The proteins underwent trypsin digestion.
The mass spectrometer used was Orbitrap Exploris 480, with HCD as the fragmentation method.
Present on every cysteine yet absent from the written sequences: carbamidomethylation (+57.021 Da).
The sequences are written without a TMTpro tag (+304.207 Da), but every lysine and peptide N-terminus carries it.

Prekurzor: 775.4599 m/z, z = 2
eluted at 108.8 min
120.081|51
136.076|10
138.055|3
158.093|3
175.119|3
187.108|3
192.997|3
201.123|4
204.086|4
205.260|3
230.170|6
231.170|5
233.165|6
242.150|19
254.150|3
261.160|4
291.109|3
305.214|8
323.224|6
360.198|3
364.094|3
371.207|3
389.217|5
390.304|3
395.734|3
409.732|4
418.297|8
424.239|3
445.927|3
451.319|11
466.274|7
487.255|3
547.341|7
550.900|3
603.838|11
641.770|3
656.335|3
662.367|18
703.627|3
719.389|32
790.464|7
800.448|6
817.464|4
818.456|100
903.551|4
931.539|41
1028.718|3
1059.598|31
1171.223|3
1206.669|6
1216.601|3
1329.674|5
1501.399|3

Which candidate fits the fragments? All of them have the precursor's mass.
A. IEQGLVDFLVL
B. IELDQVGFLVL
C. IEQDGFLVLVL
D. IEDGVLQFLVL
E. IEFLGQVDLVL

It's D: IEDGVLQFLVL. Tally of matched b and y ions: 5 for A, 5 for B, 4 for C, 9 for D and 4 for E.

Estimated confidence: firm
Peaks accounted for: 231.17: y2 | 418.30: b1 | 547.34: b2 | 662.37: b3 | 719.39: b4 | 818.46: b5 | 931.54: b6 | 1059.60: b7 | 1206.67: b8 | 800.45: b5-H2O | 390.30: a1 | 790.46: a5 | 903.55: a6 | 233.17: FL-CO internal | 242.15: LQ internal | 261.16: FL internal | 389.22: LQF internal | 120.08: immonium F | 305.21: intact tag